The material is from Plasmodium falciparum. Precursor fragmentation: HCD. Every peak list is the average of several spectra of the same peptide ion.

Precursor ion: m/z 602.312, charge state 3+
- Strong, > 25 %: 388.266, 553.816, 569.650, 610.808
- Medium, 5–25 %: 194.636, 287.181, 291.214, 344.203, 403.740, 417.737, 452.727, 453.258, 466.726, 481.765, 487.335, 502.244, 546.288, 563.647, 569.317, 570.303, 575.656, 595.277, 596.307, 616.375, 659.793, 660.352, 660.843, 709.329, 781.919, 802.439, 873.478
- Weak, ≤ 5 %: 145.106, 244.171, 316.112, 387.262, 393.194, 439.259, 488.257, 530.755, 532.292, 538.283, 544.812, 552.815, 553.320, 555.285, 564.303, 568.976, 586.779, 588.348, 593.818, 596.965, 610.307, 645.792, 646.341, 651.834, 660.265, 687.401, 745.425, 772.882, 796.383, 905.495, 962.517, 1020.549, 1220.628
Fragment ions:
ion	m/z
tag ion	145.106
y2^2+	194.636
y3^2+	244.171
b3-H3PO4^2+	287.181
y1	291.214
internal GEE	316.112
b4-H3PO4^2+	344.203
y2	388.266
b4^2+	393.194
b5-H3PO4^2+	417.737
b6-H3PO4^2+	453.258
b5^2+	466.726
b7-H3PO4^2+	481.765
y3	487.335
b6^2+	502.244
b7^2+	530.755
b8-H3PO4^2+	546.288
p-H3PO4^3+	569.650
b8^2+	595.277
p-H2O^3+	596.307
b9-H3PO4^2+	610.808
y4	616.375
b9^2+	659.793
b4-H3PO4	687.401
b10^2+	709.329
y5	745.425
y6	802.439
y7	873.478
b7-H3PO4	962.517
y8	1020.549
Possible sequences:
* (itraq4)-S(ph)K(itraq4)SNFAGEEVPK(itraq4): 70%
* (itraq4)-SK(itraq4)S(ph)NFAGEEVPK(itraq4): 25%
From protein: Dual 3',5'-cyclic-AMP and -GMP phosphodiesterase beta (PDEbeta, Q8I6Z7)